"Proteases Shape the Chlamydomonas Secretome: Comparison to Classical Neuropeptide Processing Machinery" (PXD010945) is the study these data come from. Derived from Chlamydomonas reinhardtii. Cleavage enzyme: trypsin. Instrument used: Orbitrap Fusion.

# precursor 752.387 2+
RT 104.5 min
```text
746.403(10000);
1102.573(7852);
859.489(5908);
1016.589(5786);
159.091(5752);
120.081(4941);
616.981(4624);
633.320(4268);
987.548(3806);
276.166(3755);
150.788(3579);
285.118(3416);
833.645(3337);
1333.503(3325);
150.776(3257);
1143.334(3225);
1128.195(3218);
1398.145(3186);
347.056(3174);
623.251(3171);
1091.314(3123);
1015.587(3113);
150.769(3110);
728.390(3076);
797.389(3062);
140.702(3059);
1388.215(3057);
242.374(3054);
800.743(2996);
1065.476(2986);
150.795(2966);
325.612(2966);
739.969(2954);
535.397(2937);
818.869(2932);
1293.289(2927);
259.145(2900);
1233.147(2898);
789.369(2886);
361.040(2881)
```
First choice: TGGSVDQLLEEVTR
How sure: 90%
Mods: none | Elemental formula: C62H106N18O25 | Calculated mass: 1502.7577 Da | Backbone bonds with an ion: 6 of 13 | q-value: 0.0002 | Protein: Uncharacterized protein (CHLRE_10g452450v5, A0A2K3DB95) | Residues: 874-887 | Order taken from the database: T1-V5, E10-V12, T13-R14
Peak assignments:
276.166,y2
285.118,b4-18
633.320,y5
728.390,y6-18
746.403,y6
859.489,y7
987.548,y8
1102.573,y9